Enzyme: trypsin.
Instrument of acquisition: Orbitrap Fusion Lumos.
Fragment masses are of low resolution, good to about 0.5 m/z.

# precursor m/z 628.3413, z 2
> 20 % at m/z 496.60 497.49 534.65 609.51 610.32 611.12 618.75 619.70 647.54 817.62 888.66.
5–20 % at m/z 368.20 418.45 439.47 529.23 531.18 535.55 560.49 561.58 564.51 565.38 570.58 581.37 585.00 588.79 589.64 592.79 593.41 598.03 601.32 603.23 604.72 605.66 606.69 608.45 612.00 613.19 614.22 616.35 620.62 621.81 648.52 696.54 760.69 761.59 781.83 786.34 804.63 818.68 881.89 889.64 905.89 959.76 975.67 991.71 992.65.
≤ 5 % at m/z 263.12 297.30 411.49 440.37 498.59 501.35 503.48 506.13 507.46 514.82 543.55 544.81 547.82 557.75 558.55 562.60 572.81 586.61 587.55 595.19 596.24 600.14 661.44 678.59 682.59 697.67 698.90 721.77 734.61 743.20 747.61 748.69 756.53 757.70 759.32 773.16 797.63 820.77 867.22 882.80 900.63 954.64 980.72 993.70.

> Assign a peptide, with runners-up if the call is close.
1. AGPAAAGISGQVTR, 99%

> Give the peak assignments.
297.30: b4, 368.20: b5, 411.49: a6, 439.47: b6, 440.37: b6 isotope, 496.60: b7, 497.49: b7 isotope, 503.48: y4, 560.49: y5, 564.51: y12++, 609.51: b8, 619.70: p-H2O++, 647.54: y6, 648.52: y6 isotope, 678.59: b9-H2O, 696.54: b9, 697.67: b9 isotope, 760.69: y7, 761.59: y7 isotope, 817.62: y8, 818.68: y8 isotope, 888.66: y9, 889.64: y9 isotope, 959.76: y10, 980.72: b12

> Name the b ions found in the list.
b4, b5, b6, b7, b8, b9 and b12.

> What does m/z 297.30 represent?
At m/z 297.30 the ion is b4, which denotes the first 4 residues (AGPA), charge 1+.